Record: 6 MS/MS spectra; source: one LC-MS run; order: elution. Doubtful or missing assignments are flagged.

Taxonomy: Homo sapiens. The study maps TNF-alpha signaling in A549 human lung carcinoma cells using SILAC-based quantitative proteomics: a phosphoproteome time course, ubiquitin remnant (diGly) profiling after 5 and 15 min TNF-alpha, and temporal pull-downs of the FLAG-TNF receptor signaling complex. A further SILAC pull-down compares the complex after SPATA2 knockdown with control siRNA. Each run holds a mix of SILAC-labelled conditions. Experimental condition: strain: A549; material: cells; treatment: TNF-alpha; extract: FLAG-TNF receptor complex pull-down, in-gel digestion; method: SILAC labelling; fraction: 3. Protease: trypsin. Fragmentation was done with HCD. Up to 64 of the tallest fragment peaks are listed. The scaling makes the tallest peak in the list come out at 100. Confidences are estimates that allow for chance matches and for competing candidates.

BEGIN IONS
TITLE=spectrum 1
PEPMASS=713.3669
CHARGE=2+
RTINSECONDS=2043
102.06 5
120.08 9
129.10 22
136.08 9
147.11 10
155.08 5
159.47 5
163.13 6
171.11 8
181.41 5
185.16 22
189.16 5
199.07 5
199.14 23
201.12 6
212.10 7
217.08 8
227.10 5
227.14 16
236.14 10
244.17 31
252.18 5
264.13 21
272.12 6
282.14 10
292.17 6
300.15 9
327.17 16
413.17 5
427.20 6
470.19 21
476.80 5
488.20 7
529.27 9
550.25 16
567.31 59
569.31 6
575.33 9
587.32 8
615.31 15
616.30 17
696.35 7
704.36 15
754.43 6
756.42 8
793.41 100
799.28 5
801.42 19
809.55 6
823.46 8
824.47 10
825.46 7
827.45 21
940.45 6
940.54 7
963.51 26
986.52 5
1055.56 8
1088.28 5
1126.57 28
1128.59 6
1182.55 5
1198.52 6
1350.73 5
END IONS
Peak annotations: 102.06: Imm-E | 129.10: y1-H2O | 136.08: Imm-Y | 147.11: y1 | 171.11: internal-GI | 227.10: internal-PE | 227.14: y2-NH3 | 244.17: y2 | 282.14: b2-H2O | 300.15: b2 | 550.25: internal-PEPPE | 567.31: y5 | 615.31: b5-H2O | 616.30: b5-NH3 | 696.35: y6 | 704.36: prec-H2O++ | 793.41: y7 | 963.51: y9 | 1126.57: y10
Best candidate: (+42.01)-EKYGIPEPPEPK - 99%
Calculated monoisotopic mass: 1424.7187 Da; Measured neutral mass: 1424.719 Da

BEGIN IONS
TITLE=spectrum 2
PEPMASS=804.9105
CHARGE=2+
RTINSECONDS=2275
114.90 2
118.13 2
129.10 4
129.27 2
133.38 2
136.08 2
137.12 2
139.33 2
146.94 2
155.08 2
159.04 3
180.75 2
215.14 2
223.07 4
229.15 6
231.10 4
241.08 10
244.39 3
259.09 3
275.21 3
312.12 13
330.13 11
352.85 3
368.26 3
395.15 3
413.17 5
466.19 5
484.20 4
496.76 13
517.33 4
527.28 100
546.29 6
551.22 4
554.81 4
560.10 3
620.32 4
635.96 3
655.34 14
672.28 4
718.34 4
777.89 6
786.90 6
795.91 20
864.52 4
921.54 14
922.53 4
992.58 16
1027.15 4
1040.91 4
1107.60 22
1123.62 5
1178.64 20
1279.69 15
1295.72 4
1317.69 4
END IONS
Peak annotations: 129.10: y1-H2O | 136.08: Imm-Y | 231.10: a2 | 241.08: b2-H2O | 259.09: b2 | 275.21: y2 | 312.12: b3-H2O | 330.13: b3 | 413.17: b4-H2O | 484.20: b5-H2O | 517.33: y4 | 795.91: prec-H2O++ | 864.52: y7 | 921.54: y8 | 992.58: y9 | 1107.60: y10 | 1178.64: y11 | 1279.69: y12
Best candidate: (+42.01)-ESATADAGYAILEKK - 99%
Calculated monoisotopic mass: 1607.8043 Da; Measured neutral mass: 1607.806 Da

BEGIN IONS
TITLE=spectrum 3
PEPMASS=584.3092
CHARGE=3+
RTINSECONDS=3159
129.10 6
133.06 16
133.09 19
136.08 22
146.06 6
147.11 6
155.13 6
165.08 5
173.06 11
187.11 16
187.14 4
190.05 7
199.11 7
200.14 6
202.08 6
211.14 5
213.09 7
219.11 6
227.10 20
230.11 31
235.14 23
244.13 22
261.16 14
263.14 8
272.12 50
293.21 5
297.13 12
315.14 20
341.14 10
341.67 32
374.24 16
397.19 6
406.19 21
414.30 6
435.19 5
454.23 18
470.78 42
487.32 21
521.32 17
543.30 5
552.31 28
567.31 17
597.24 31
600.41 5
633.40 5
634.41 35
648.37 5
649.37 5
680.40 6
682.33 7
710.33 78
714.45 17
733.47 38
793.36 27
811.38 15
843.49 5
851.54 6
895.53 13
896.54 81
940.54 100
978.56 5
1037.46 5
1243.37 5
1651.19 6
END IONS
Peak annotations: 129.10: y1-H2O | 147.11: y1 | 190.05: b1 | 244.13: y2-NH3 | 261.16: y2 | 341.14: internal-PEN | 374.24: y3 | 397.19: b7-H2O++ | 406.19: b7++ | 454.23: internal-PENI | 470.78: y8++ | 487.32: y4 | 567.31: internal-PENII | 597.24: b5 | 600.41: y5 | 680.40: internal-PENIIL | 682.33: a6 | 710.33: b6 | 714.45: y6 | 793.36: b7-H2O | 811.38: b7 | 843.49: y7 | 940.54: y8 | 1037.46: b9
Best candidate: (+42.01)-M(+15.99)VHGNITPENIILNK - 99%
Calculated monoisotopic mass: 1749.9084 Da; Measured neutral mass: 1749.906 Da

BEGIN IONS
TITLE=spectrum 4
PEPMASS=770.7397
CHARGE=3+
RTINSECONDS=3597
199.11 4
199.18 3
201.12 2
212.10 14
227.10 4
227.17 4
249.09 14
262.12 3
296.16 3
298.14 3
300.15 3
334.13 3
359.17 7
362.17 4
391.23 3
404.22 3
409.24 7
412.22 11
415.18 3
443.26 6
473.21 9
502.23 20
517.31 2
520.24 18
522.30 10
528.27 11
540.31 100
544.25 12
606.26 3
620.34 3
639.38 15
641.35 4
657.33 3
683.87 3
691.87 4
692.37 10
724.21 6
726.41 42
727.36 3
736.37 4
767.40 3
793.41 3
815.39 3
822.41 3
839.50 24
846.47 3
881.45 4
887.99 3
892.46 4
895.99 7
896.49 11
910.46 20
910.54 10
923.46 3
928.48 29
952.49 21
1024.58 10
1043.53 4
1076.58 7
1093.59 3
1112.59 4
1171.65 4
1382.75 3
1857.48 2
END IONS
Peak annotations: 199.11: internal-TP | 201.12: y2-NH3 | 212.10: internal-PN | 249.09: b2 | 262.12: internal-NF | 296.16: internal-TPP | 359.17: internal-PNF | 362.17: b3 | 409.24: internal-PPTL | 443.26: y5 | 473.21: internal-PNFN | 502.23: b5-H2O | 520.24: b5 | 540.31: y6 | 544.25: internal-PNFNA | 620.34: internal-PPTLPN | 639.38: y7 | 657.33: internal-PNFNAL | 691.87: y14++ | 726.41: y8 | 815.39: b8 | 839.50: y9 | 895.99: y18++ | 896.49: y18++ isotope | 910.46: b9-H2O | 910.54: y10 | 928.48: b9 | 1024.58: y11 | 1171.65: y12 | 1382.75: y14
Best candidate: M(+15.99)TLGTPPTLPNFNALSVPPAGAK - 99%
Calculated monoisotopic mass: 2309.2090 Da; Measured neutral mass: 2309.197 Da

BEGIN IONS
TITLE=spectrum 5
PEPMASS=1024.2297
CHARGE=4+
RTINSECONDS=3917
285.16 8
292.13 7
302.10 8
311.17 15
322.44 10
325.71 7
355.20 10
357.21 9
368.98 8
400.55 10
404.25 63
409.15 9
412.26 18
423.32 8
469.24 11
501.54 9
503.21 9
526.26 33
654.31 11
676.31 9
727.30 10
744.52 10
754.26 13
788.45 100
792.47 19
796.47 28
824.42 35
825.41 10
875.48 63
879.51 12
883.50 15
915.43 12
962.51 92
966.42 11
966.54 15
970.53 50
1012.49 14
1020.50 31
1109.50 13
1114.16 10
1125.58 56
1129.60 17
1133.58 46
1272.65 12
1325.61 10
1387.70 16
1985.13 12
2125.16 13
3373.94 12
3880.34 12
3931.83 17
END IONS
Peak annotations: 285.16: internal-NGL | 292.13: internal-SGF | 311.17: internal-PVN | 357.21: internal-TVGV | 404.25: y4 | 526.26: internal-PVNTN | 788.45: y8 | 875.48: y9 | 962.51: y10 | 1020.50: y19++ | 1125.58: y11 | 1272.65: y12
Best candidate: (+42.01)-NLTNGLNANMGFQTSGFNMPVNTNQNFYSSPSTVGVTK - 60%
Measured neutral mass: 4092.890 Da

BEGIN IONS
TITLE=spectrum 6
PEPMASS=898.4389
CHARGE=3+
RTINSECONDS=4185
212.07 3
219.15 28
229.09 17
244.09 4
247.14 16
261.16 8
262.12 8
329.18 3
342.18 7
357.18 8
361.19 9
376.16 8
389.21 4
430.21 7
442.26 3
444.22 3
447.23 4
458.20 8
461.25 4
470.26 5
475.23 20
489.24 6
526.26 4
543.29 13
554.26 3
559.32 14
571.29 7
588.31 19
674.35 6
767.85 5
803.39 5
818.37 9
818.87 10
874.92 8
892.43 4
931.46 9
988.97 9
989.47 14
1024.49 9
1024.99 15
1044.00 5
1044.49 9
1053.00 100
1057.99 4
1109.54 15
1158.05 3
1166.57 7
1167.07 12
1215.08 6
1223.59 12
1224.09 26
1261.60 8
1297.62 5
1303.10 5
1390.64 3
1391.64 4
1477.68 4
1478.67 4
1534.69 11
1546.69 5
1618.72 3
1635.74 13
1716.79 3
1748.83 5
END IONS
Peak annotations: 219.15: a2 | 229.09: internal-NN | 244.09: internal-EN | 247.14: b2 | 261.16: y2 | 262.12: internal-FN | 342.18: internal-NNI | 357.18: internal-IGAD | 361.19: b3 | 376.16: internal-FNN | 389.21: y3 | 447.23: a4 | 458.20: b4-NH3 | 475.23: b4 | 489.24: internal-FNNI | 559.32: y5 | 571.29: b5-NH3 | 588.31: b5 | 674.35: y6 | 767.85: y14++ | 803.39: y7 | 818.37: y15++ | 818.87: y15++ isotope | 874.92: y16++ | 892.43: prec-NH3+++ | 931.46: y17++ | 988.97: y18++ | 989.47: y18++ isotope | 1024.49: y19++ | 1024.99: y19++ isotope | 1044.00: y20-H2O++ | 1044.49: y20-NH3++ | 1053.00: y20++ | 1109.54: y21++ | 1158.05: y22-NH3++ | 1166.57: y22++ | 1167.07: y22++ isotope | 1215.08: y23-NH3++ | 1223.59: y23++ | 1224.09: y23++ isotope | 1261.60: y11 | 1390.64: y12 | 1391.64: y12 isotope | 1477.68: y13 | 1478.67: y13 isotope | 1534.69: y14 | 1618.72: y15-NH3 | 1635.74: y15 | 1748.83: y16
Best candidate: VFNNIGADLLTGSESENKEDGLQNK selected as M+1 - 90%
Calculated monoisotopic mass: 2691.2988 Da; Measured neutral mass: 2692.295 Da (M+1 peak)